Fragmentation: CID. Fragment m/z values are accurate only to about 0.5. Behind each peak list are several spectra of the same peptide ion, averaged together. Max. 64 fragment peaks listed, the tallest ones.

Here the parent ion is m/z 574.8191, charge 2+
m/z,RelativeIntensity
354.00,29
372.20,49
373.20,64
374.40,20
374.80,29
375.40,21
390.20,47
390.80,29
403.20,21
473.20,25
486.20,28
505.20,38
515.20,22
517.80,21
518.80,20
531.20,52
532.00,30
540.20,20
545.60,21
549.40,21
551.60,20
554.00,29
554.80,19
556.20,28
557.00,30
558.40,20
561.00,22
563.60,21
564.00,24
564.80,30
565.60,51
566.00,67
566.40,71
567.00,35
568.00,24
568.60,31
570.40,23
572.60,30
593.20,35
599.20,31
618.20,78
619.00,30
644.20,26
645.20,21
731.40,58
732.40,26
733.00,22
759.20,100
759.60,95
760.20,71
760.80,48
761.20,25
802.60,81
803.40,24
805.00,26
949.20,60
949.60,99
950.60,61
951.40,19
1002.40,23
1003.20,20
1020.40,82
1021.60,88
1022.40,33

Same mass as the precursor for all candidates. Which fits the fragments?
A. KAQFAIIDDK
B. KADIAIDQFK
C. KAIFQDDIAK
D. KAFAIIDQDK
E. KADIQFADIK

Answer: D

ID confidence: 0.99
Annotated peaks: 390.20 [y3], 505.20 [y4], 618.20 [y5], 731.40 [y6], 802.60 [y7], 949.60 [y8], 1020.40 [y9], 531.20 [b5], 644.20 [b6], 759.60 [b7], 1002.40 [b9], 566.00 [precursor-H2O++], 732.40 [y6 13C], 803.40 [y7 13C], 950.60 [y8 13C]